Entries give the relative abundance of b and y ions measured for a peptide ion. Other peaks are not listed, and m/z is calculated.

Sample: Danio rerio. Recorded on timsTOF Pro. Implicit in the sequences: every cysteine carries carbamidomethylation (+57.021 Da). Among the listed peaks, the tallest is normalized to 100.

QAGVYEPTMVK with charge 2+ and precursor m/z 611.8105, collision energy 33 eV
(246.181 24%) <y2>
(257.124 43%) <b3>
(356.193 30%) <b4>
(377.222 26%) <y3>
(478.269 17%) <y4>
(519.256 22%) <b5>
(575.322 100%) <y5>
(648.299 19%) <b6>
(704.365 22%) <y6>
(846.399 35%) <b8>
(867.428 87%) <y7>
(966.496 11%) <y8>
(1023.518 25%) <y9>
(1076.508 4%) <b10>
(1094.555 9%) <y10>

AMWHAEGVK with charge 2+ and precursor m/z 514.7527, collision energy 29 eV
(303.203 15%) <y3>
(389.164 10%) <b3>
(432.245 33%) <y4>
(503.282 69%) <y5>
(526.223 12%) <b4>
(597.260 20%) <b5>
(640.341 100%) <y6>
(726.303 12%) <b6>
(783.324 9%) <b7>
(826.421 52%) <y7>
(882.393 6%) <b8>
(957.461 3%) <y8>

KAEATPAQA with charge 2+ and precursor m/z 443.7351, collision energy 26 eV
(218.114 31%) <y2>
(289.151 57%) <y3>
(329.182 31%) <b3>
(386.203 37%) <y4>
(400.219 51%) <b4>
(501.267 49%) <b5>
(598.320 42%) <b6>
(669.357 100%) <b7>
(758.368 8%) <y8>
(797.415 8%) <b8>

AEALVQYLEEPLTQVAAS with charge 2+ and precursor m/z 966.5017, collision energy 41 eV
(248.124 28%) <y3>
(272.124 26%) <b3>
(347.193 18%) <y4>
(385.208 95%) <b4>
(475.251 15%) <y5>
(484.277 78%) <b5>
(576.299 19%) <y6>
(612.335 85%) <b6>
(775.398 70%) <b7>
(786.436 76%) <y8>
(888.483 100%) <b8>
(915.478 45%) <y9>
(1017.525 26%) <b9>
(1044.521 10%) <y10>
(1146.568 53%) <b10>
(1157.605 10%) <y11>
(1243.620 8%) <b11>
(1320.668 17%) <y12>
(1356.705 24%) <b12>
(1457.752 7%) <b13>

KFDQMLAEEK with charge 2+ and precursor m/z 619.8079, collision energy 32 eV
(276.155 37%) <y2>
(276.171 16%) <b2>
(391.198 22%) <b3>
(405.198 72%) <y3>
(476.235 100%) <y4>
(519.256 8%) <b4>
(589.319 50%) <y5>
(650.297 22%) <b5>
(720.360 35%) <y6>
(763.381 23%) <b6>
(834.418 20%) <b7>
(848.418 23%) <y7>
(963.445 39%) <y8>
(963.460 41%) <b8>
(1092.503 4%) <b9>
(1110.514 18%) <y9>

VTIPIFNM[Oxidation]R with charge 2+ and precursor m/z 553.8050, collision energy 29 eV
(314.207 21%) <b3>
(322.154 11%) <y2>
(411.260 12%) <b4>
(436.197 9%) <y3>
(583.266 50%) <y4>
(696.350 53%) <y5>
(793.403 100%) <y6>
(906.487 8%) <y7>
(1007.534 19%) <y8>

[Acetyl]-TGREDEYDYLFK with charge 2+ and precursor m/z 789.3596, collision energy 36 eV
(294.181 30%) <y2>
(407.265 49%) <y3>
(486.231 21%) <b4>
(570.329 79%) <y4>
(601.258 7%) <b5>
(685.356 17%) <y5>
(730.300 29%) <b6>
(848.419 32%) <y6>
(893.364 7%) <b7>
(977.461 14%) <y7>
(1008.391 100%) <b8>
(1171.454 37%) <b9>
(1284.538 6%) <b10>

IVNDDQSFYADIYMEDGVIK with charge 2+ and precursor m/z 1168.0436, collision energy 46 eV
(260.197 41%) <y2>
(327.203 64%) <b3>
(359.265 10%) <y3>
(416.287 57%) <y4>
(442.230 51%) <b4>
(531.314 100%) <y5>
(557.257 50%) <b5>
(660.356 9%) <y6>
(685.315 47%) <b6>
(772.347 64%) <b7>
(791.397 34%) <y7>
(919.416 18%) <b8>
(954.460 26%) <y8>
(1067.544 75%) <y9>
(1082.479 10%) <b9>
(1153.516 37%) <b10>
(1182.571 25%) <y10>
(1253.608 11%) <y11>
(1381.627 20%) <b12>
(1416.672 25%) <y12>
(1544.690 19%) <b13>
(1650.772 17%) <y14>

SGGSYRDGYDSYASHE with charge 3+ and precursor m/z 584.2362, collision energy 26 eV
(202.082 19%) <b3>
(285.119 39%) <y2>
(289.114 25%) <b4>
(304.643 40%) <b6^2+>
(347.146 15%) <y6^2+>
(362.156 12%) <b7^2+>
(372.151 63%) <y3>
(390.667 27%) <b8^2+>
(404.659 31%) <y7^2+>
(443.188 100%) <y4>
(452.178 29%) <b5>
(472.199 67%) <b9^2+>
(486.191 33%) <y8^2+>
(529.712 37%) <b10^2+>
(572.215 42%) <y10^2+>
(573.228 27%) <b11^2+>
(606.252 44%) <y5>
(608.279 21%) <b6>
(650.265 19%) <y11^2+>
(654.760 32%) <b12^2+>
(693.284 54%) <y6>
(723.306 17%) <b7>
(731.797 33%) <y12^2+>
(775.313 26%) <y13^2+>
(780.327 28%) <b8>
(803.824 68%) <y14^2+>
(808.311 22%) <y7>
(832.335 26%) <y15^2+>
(943.390 19%) <b9>
(971.374 39%) <y8>
(1028.396 16%) <y9>
(1058.417 13%) <b10>
(1143.422 17%) <y10>
(1145.449 22%) <b11>